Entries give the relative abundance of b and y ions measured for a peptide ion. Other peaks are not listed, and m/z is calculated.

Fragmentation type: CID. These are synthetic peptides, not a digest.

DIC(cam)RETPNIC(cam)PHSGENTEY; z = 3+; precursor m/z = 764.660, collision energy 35
1055.949, 100 (b18++); 991.428, 19 (b17++); 747.335, 12 (b12++); 550.264, 11 (b9++); 630.279, 10 (b10++); 655.257, 9 (y5)
1033.422, 8 (y9); 940.904, 8 (b16++); 775.340, 7 (b6); 674.293, 5 (b5); 883.883, 5 (b15++); 1193.453, 4 (y10)
597.230, 3 (y10++); 710.794, 3 (y12++); 1032.431, 3 (y17++); 986.436, 3 (b8); 712.278, 3 (y6); 1099.520, 3 (b9)
311.124, 2 (y2); 493.722, 2 (b8++); 678.805, 2 (b11++); 517.215, 2 (y9++); 653.772, 2 (y11++); 809.844, 1 (y14++)
952.416, 1 (y16++); 874.365, 1 (y15++); 936.369, 1 (y8); 412.171, 1 (y3); 545.250, 1 (b4); 872.393, 1 (b7)
819.362, 1 (b14++); 790.851, 1 (b13++); 1259.551, 1 (b10); 799.310, 1 (y7); 526.214, 1 (y4); 229.118, 1 (b2)
389.149, 1 (b3); 388.174, 1 (b6++); 1088.973, 1 (y18++); 1306.537, 1 (y11); 273.129, 1 (b4++); 1517.633, 1 (y13)
1493.662, 1 (b12); 1420.580, 1 (y12); 759.320, 1 (y13++); 1356.604, 1 (b11)

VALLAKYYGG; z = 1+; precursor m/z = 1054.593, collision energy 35
922.540, 100 (b8); 759.476, 79 (b7); 979.561, 31 (b9); 468.318, 14 (b5); 587.282, 12 (y5); 658.320, 10 (y6)
596.413, 9 (b6); 771.404, 6 (y7); 884.488, 6 (y8); 397.281, 3 (b4); 459.187, 1 (y4); 955.525, 1 (y9)
296.124, 1 (y3)

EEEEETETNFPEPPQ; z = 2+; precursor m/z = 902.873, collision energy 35
929.436, 100 (y8); 714.346, 90 (y6); 876.310, 73 (b7); 341.182, 67 (y3); 1238.469, 60 (b10); 567.277, 59 (y5)
1091.401, 54 (b9); 1464.565, 40 (b12); 828.389, 20 (y7); 1159.527, 20 (y10); 977.358, 15 (b8); 1058.479, 15 (y9)
646.220, 12 (b5); 747.268, 11 (b6); 1288.569, 5 (y11); 388.135, 4 (b3); 517.178, 3 (b4); 1417.612, 2 (y12)
1335.522, 1 (b11); 1561.618, 1 (b13); 470.225, 1 (y4); 259.092, 1 (b2); 1546.654, 1 (y13); 1658.670, 1 (b14)

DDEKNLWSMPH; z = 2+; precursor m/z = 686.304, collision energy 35
657.281, 100 (y5); 571.277, 77 (y9++); 1216.530, 48 (b10); 628.790, 43 (y10++); 884.408, 42 (y7); 253.130, 39 (y2)
471.202, 35 (y4); 901.405, 28 (b7); 1119.478, 27 (b9); 770.365, 26 (y6); 602.242, 20 (b5); 506.755, 20 (y8++)
715.326, 18 (b6); 988.437, 12 (b8); 384.170, 12 (y3); 1012.503, 8 (y8); 488.199, 8 (b4); 560.242, 6 (b9++)
358.167, 4 (b6++); 451.206, 4 (b7++); 360.104, 4 (b3); 329.144, 4 (y5++); 231.061, 2 (b2); 1141.546, 2 (y9)
1256.573, 1 (y10)

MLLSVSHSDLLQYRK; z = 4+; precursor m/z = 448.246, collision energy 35
553.646, 100 (y14+++); 478.256, 39 (y12+++); 716.881, 27 (y12++); 358.216, 21 (b3); 245.132, 19 (b2); 580.315, 18 (y9++)
623.831, 12 (y10++); 410.756, 9 (y6++); 673.365, 8 (y11++); 511.785, 6 (y8++); 416.223, 6 (y10+++); 548.624, 5 (b14+++)
542.279, 3 (b10++); 594.336, 3 (y4); 387.212, 3 (y9+++); 428.223, 2 (b8++); 466.277, 2 (y3); 485.737, 1 (b9++)
303.214, 1 (y2); 297.672, 1 (y4++); 354.214, 1 (y5++); 147.113, 1 (y1); 341.526, 1 (y8+++); 468.269, 1 (y7++)
233.642, 1 (y3++); 820.504, 1 (y6); 631.348, 1 (b6); 744.382, 1 (b13++); 970.466, 1 (b9); 1083.550, 1 (b10)
156.097, 1 (y3+++); 544.316, 1 (b5)

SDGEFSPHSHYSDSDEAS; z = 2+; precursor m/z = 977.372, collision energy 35
824.811, 100 (b15++); 876.343, 73 (y16++); 1331.513, 67 (y12); 1331.529, 67 (b12); 1244.497, 30 (b11); 1446.556, 30 (b13)
1418.546, 28 (y13); 857.342, 15 (b8); 1081.433, 15 (b10); 783.311, 14 (y14++); 1097.402, 14 (y10); 623.216, 11 (y6)
623.231, 11 (b6); 1648.615, 11 (b15); 723.781, 11 (b13++); 1533.588, 9 (b14); 767.297, 9 (b14++); 1234.461, 8 (y11)
873.311, 8 (y8); 710.247, 7 (y7); 944.374, 6 (b9); 1565.614, 6 (y14); 933.856, 6 (y17++); 1010.370, 6 (y9)
536.199, 5 (b5); 508.189, 5 (y5); 389.130, 3 (b4); 709.776, 3 (y13++); 666.260, 3 (y12++); 666.268, 3 (b12++)
421.157, 3 (y4); 622.752, 2 (b11++); 1777.657, 1 (b16); 720.284, 1 (b7); 541.220, 1 (b10++); 306.130, 1 (y3)
1751.678, 1 (y16); 617.734, 1 (y11++)

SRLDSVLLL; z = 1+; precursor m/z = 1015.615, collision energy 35
884.520, 100 (b8); 472.251, 82 (b4); 771.436, 40 (b7); 658.352, 10 (b6); 559.283, 9 (b5); 357.224, 4 (b3)
457.338, 3 (y4); 772.482, 2 (y7); 928.583, 2 (y8); 544.370, 1 (y5); 659.397, 1 (y6); 358.270, 1 (y3)

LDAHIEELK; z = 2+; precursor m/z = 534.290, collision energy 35
420.235, 100 (y7++); 808.384, 47 (b7); 631.366, 36 (y5); 260.197, 32 (y2); 477.748, 25 (y8++); 518.282, 20 (y4)
768.425, 15 (y6); 384.716, 13 (y6++); 839.462, 12 (y7); 921.468, 12 (b8); 437.214, 11 (b4); 550.298, 11 (b5)
679.341, 10 (b6); 954.489, 8 (y8); 229.118, 6 (b2); 389.239, 5 (y3); 340.174, 4 (b6++); 316.187, 3 (y5++)
461.237, 3 (b8++); 300.155, 3 (b3); 219.111, 1 (b4++)

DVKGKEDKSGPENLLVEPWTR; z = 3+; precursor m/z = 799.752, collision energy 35
900.479, 100 (b8); 900.494, 100 (y7); 1028.029, 99 (y18++); 559.299, 87 (y4); 787.410, 70 (y6); 688.341, 57 (y5)
919.978, 56 (b17++); 855.457, 49 (b16++); 749.381, 45 (b14++); 749.388, 45 (y13++); 805.923, 30 (b15++); 935.471, 24 (y16++)
1013.578, 19 (y8); 870.949, 19 (y15++); 1127.621, 18 (y9); 813.436, 15 (y14++); 999.518, 14 (y17++); 772.384, 13 (b7)
1092.076, 12 (y19++); 692.839, 11 (b13++); 635.817, 10 (b12++); 528.314, 6 (b5); 1497.754, 6 (b14); 1497.770, 6 (y13)
657.357, 5 (b6); 1044.532, 5 (b10); 987.511, 3 (b9); 400.219, 3 (b4); 1270.627, 3 (b12); 1410.738, 3 (y12)
677.362, 3 (y11++); 1061.544, 3 (b19++); 1112.068, 3 (b20++); 1353.716, 2 (y11); 343.198, 2 (b3); 494.259, 2 (b9++)
1256.663, 2 (y10); 968.505, 2 (b18++); 564.314, 1 (y9++); 462.246, 1 (y3); 571.296, 1 (b11++); 450.743, 1 (b8++)
450.751, 1 (y7++); 276.167, 1 (y2); 1625.865, 1 (y14); 1141.585, 1 (b11); 1141.611, 1 (y20++); 1384.670, 1 (b13)
280.153, 1 (y4++); 507.293, 1 (y8++); 1610.838, 1 (b15); 394.208, 1 (y6++); 1709.907, 1 (b16); 1838.949, 1 (b17)
1740.891, 1 (y15); 1869.934, 1 (y16); 329.182, 1 (b6++)

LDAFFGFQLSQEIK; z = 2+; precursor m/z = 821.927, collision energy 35
1049.563, 100 (y9); 1196.631, 60 (y10); 1496.742, 38 (b13); 604.330, 37 (y5); 845.473, 31 (y7); 717.414, 27 (y6)
1039.525, 25 (b9); 992.541, 22 (y8); 798.382, 22 (b7); 707.872, 16 (y12++); 672.353, 14 (y11++); 926.441, 14 (b8)
517.298, 13 (y4); 594.292, 13 (b5); 1383.658, 12 (b12); 1126.557, 11 (b10); 1254.615, 9 (b11); 651.314, 9 (b6)
1343.699, 8 (y11); 447.224, 7 (b4); 389.239, 6 (y3); 598.819, 5 (y10++); 300.155, 4 (b3); 765.385, 3 (y13++)
260.197, 3 (y2); 1414.737, 3 (y12); 423.240, 1 (y7++); 525.285, 1 (y9++); 496.774, 1 (y8++); 229.118, 1 (b2)

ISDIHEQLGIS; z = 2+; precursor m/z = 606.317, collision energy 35
553.796, 100 (b10++); 993.500, 49 (b9); 497.254, 31 (b9++); 936.479, 15 (b8); 823.394, 8 (b7); 566.293, 3 (b5)
389.239, 3 (y4); 1106.584, 2 (b10); 1011.511, 2 (y9); 783.400, 2 (y7); 695.336, 2 (b6); 276.155, 2 (y3)
219.134, 1 (y2); 517.298, 1 (y5); 468.743, 1 (b8++); 1098.543, 1 (y10); 316.150, 1 (b3); 646.341, 1 (y6)
896.484, 1 (y8); 549.775, 1 (y10++); 201.123, 1 (b2); 429.234, 1 (b4); 506.259, 1 (y9++); 412.201, 1 (b7++)
448.745, 1 (y8++); 348.172, 1 (b6++); 392.203, 1 (y7++)

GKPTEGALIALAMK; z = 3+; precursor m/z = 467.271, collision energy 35
533.312, 100 (y5); 646.396, 68 (y6); 377.708, 55 (b8++); 607.844, 48 (y12++); 434.250, 38 (b9++); 186.124, 36 (b2)
380.243, 33 (y7++); 323.701, 31 (y6++); 641.325, 26 (b7); 627.350, 23 (b13++); 754.409, 23 (b8); 462.274, 20 (y4)
349.190, 19 (y3); 570.288, 14 (b6); 561.830, 14 (b12++); 321.166, 14 (b7++); 278.153, 13 (y2); 526.311, 11 (b11++)
559.318, 11 (y11++); 759.480, 10 (y7); 415.762, 9 (y8++); 267.159, 8 (y5++); 147.113, 7 (y1); 513.267, 6 (b5)
671.892, 6 (y13++); 257.137, 5 (b5++); 285.648, 5 (b6++); 384.224, 4 (b4); 867.493, 4 (b9); 938.531, 3 (b10)
175.099, 1 (y3++); 508.794, 1 (y10++); 283.176, 1 (b3); 887.538, 1 (y9); 469.769, 1 (b10++); 830.517, 1 (y8)

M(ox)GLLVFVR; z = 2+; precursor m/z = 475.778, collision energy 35
633.408, 100 (y5); 520.324, 58 (y4); 318.148, 58 (b3); 421.256, 55 (y3); 431.232, 30 (b4); 530.301, 24 (b5)
205.064, 20 (b2); 746.492, 8 (y6); 274.187, 8 (y2); 776.438, 6 (b7); 175.119, 6 (y1); 677.369, 5 (b6)
803.514, 5 (y7); 317.208, 2 (y5++); 373.750, 2 (y6++); 402.261, 1 (y7++); 260.666, 1 (y4++)